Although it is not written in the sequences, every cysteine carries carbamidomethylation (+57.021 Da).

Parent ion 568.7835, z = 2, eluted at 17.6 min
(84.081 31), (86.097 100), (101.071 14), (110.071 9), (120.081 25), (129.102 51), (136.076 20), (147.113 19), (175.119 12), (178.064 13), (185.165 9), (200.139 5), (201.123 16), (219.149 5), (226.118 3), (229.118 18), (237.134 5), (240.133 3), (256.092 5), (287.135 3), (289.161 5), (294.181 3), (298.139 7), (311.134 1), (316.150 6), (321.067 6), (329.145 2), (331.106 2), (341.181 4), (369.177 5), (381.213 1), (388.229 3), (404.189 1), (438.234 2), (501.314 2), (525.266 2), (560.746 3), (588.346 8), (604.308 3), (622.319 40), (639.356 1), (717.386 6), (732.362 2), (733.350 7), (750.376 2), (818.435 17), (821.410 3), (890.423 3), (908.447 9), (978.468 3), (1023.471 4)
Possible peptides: {"LDSAQPSGSFK": "99%"}
PTMs: none
Chemical formula: C49H77N13O18
Calculated monoisotopic mass: 1135.5510 Da
Share of listed intensity explained: 72%
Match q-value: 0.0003
Source protein: L-serine dehydratase/L-threonine deaminase (SDS, Q0VCW4)
Species: Bos taurus
Precursor neutral mass: 1135.552 Da
Residues whose order the peaks leave open: none
Peak identities:
mz,ion
147.113,y1
294.181,y2
381.213,y3
438.234,y4
525.266,y5
622.319,y6
750.376,y7
821.410,y8
908.447,y9
1023.471,y10
229.118,b2
316.150,b3
129.102,y1-H2O
604.308,y6-H2O
732.362,y7-H2O
733.350,y7-NH3
298.139,b3-H2O
369.177,b4-H2O
201.123,a2
226.118,int QP
287.135,int SAQ
329.145,int PSGS
84.081,immonium K-NH3
86.097,immonium L/I
101.071,immonium Q
120.081,immonium F
Probable co-eluting peptide: CCTESLVNR/2 at m/z 569.75, with y1 175.119, y2 289.161, b2 321.067, y3 388.229, y4 501.314, y5 588.346, y6 717.386, y7 818.435, y8 978.468

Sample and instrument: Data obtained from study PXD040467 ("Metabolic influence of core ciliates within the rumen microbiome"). This sample is of Bos taurus origin. Genome-centric metaproteomics of rumen fluid from lactating dairy cows and goats fed a control hay/concentrate diet or a diet supplemented with corn oil and wheat starch, which lowers methane emission. The study asks what metabolic niches rumen ciliate protozoa occupy relative to bacteria and how diet shifts them; an independent bull feeding dataset was used for validation. Experimental condition: material: rumen fluid; extract: SDS lysate, in-gel tryptic digest. Protein digestion was performed with trypsin. Which instrument? Q Exactive HF.